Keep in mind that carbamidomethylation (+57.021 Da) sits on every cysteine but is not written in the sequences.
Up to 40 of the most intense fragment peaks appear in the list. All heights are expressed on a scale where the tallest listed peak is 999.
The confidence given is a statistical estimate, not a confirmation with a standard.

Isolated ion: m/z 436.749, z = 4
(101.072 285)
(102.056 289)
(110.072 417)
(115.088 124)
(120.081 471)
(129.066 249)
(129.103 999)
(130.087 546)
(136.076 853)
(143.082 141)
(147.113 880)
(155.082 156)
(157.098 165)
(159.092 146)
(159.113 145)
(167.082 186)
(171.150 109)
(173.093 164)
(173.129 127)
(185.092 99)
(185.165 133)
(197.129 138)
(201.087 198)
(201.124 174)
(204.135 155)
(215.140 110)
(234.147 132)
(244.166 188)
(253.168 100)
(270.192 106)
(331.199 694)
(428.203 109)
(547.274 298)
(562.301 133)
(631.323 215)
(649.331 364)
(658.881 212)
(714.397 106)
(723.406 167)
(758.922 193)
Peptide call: VGAAEEELQKSRVTVK, 90%
Modifications: none
Explained intensity: 38%
Cleavages seen: 5 of 15
Peak annotations: 101.072 [immonium Q]; 102.056 [immonium E]; 129.103 [a2]; 130.087 [y1-NH3]; 147.113 [y1]; 157.098 [b2]; 215.140 [y4-NH3++]; 658.881 [y11++]; 714.397 [y12-H2O++]; 723.406 [y12++]; 758.922 [y13++]

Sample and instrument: The sample originates from Homo sapiens. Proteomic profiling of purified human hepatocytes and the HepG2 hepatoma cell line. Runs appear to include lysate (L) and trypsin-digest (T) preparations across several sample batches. Recorded for this sample: method: Q Exactive, LC-MS/MS. enzyme=trypsin. For these spectra the fragmentation method was HCD.